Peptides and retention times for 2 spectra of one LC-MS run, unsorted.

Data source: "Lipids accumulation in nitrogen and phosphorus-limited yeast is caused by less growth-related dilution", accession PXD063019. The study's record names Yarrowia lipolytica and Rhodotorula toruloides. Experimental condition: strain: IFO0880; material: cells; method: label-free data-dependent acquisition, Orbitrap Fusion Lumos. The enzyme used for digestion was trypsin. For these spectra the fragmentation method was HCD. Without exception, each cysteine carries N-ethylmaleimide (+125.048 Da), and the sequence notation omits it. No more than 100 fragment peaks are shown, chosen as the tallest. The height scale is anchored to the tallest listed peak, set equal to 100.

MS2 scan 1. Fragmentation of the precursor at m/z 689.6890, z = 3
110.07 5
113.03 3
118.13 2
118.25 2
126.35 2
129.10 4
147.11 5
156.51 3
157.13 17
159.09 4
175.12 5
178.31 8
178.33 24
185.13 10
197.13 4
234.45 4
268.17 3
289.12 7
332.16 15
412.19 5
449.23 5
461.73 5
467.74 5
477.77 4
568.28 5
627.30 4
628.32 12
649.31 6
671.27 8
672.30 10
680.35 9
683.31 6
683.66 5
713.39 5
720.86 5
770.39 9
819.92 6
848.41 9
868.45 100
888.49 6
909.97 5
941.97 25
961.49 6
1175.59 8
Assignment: AIM[Oxidation]PVVAGHDVIAQAQ[Deamidated]SGTGK
Est. probability: 90%
Other candidates: AIM[Oxidation]PVVAGHDVIAQ[Deamidated]AQSGTGK - 5%
Matched peaks for the leading candidate:
| m/z | ion |
|---|---|
| 110.07 | Imm-H |
| 129.10 | y1-H2O |
| 147.11 | y1 |
| 157.13 | a2 |
| 185.13 | b2 |
| 197.13 | int(PV) |
| 268.17 | b3-CH4SO |
| 332.16 | b3 |
| 449.23 | y5 |
| 649.31 | y7 |
| 720.86 | y15++ |
| 770.39 | y16++ |
| 819.92 | y17++ |
| 848.41 | y9 |
| 868.45 | y18++ |
| 909.97 | y19-CH4SO++ |
| 941.97 | y19++ |
| 961.49 | y10 |
| 1175.59 | y12 |
RT: 54.3 min

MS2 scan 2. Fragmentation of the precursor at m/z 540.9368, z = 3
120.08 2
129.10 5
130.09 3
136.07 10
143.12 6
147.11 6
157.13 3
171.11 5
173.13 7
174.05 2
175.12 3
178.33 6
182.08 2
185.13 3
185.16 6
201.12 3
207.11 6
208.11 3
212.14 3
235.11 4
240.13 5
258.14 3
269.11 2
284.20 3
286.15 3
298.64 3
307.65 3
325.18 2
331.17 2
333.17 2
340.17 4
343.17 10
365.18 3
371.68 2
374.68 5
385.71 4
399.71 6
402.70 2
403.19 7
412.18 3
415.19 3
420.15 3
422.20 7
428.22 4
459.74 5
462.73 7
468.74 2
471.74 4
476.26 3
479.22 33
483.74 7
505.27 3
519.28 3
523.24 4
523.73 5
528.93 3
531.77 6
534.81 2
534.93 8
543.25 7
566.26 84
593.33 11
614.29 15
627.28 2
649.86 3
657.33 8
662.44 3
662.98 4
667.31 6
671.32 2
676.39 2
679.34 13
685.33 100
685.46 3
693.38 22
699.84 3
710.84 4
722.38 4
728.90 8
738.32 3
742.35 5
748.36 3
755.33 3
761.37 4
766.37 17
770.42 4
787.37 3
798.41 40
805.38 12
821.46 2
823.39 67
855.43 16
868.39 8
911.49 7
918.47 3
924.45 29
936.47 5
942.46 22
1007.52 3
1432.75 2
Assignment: ERQEAAIGSLSGGW[Dioxidation]K
Est. probability: 90%
Matched peaks:
| m/z | ion |
|---|---|
| 129.10 | y1-H2O |
| 130.09 | y1-NH3 |
| 143.12 | int(IG-CO) |
| 147.11 | y1 |
| 157.13 | int(AI-CO) |
| 171.11 | int(IG) |
| 173.13 | int(SL-CO) |
| 185.13 | int(AI) |
| 201.12 | int(SL) |
| 286.15 | b2 |
| 298.64 | b5-H2O++ |
| 307.65 | b5++ |
| 331.17 | y6-H2O++ |
| 340.17 | y6++ |
| 343.17 | b6++ |
| 365.18 | y2 |
| 374.68 | y7-H2O++ |
| 399.71 | b7++ |
| 403.19 | y8-H2O++ |
| 420.15 | int(SGGW[Dioxidation]) |
| 422.20 | y3 |
| 428.22 | b8++ |
| 459.74 | y9-H2O++ |
| 462.73 | b9-H2O++ |
| 468.74 | y9++ |
| 471.74 | b9++ |
| 479.22 | y4 |
| 519.28 | b10-H2O++ |
| 534.93 | prec-H2O+++ |
| 543.25 | b4 |
| 566.26 | y5 |
| 614.29 | b5 |
| 667.31 | b6-H2O |
| 679.34 | y6 |
| 685.33 | b6 |
| 748.36 | y7-H2O |
| 766.37 | y7 |
| 770.42 | a7 |
| 798.41 | b7 |
| 805.38 | y8-H2O |
| 823.39 | y8 |
| 855.43 | b8 |
| 918.47 | y9-H2O |
| 924.45 | b9-H2O |
| 936.47 | y9 |
| 942.46 | b9 |
| 1007.52 | y10 |
RT: 43.6 min